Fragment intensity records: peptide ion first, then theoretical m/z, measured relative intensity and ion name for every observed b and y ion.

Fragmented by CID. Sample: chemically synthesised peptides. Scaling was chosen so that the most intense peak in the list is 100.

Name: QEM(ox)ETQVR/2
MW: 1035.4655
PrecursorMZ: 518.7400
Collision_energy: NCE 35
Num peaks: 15
175.1190 29 y1
258.1085 13 b2
274.1874 33 y2
390.1895 18 y6++
402.2459 38 y3
405.1439 9 b3
454.7108 31 y7++
503.2936 100 y4
534.1865 7 b4
632.3362 18 y5
635.2341 11 b5
763.2927 7 b6
779.3716 16 y6
862.3611 9 b7
908.4142 2 y7

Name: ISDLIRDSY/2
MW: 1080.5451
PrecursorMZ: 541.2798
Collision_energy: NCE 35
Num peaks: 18
182.0812 15 y1
201.1234 26 b2
269.1132 9 y2
316.1503 44 b3
383.7083 2 y6++
384.1401 8 y3
407.2269 1 b7++
429.2344 52 b4
441.2218 2 y7++
450.7429 23 b8++
484.7378 2 y8++
653.3253 100 y5
698.4196 20 b6
766.4094 31 y6
813.4465 14 b7
881.4363 100 y7
900.4785 47 b8
968.4683 45 y8

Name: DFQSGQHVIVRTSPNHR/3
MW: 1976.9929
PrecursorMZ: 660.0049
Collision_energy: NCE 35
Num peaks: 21
263.1026 4 b2
391.1612 3 b3
434.2308 3 y7++
478.1932 2 b4
483.7650 3 y8++
523.2736 7 y4
535.2147 1 b5
540.3071 16 y9++
589.8412 7 y10++
610.3056 9 y5
634.3307 3 b11++
711.3533 3 y6
722.4000 9 y12++
728.3706 2 b13++
750.9108 40 y13++
794.4268 100 y14++
800.3322 2 b7
858.4561 38 y15++
899.4006 4 b8
902.4479 7 b16++
1012.4847 2 b9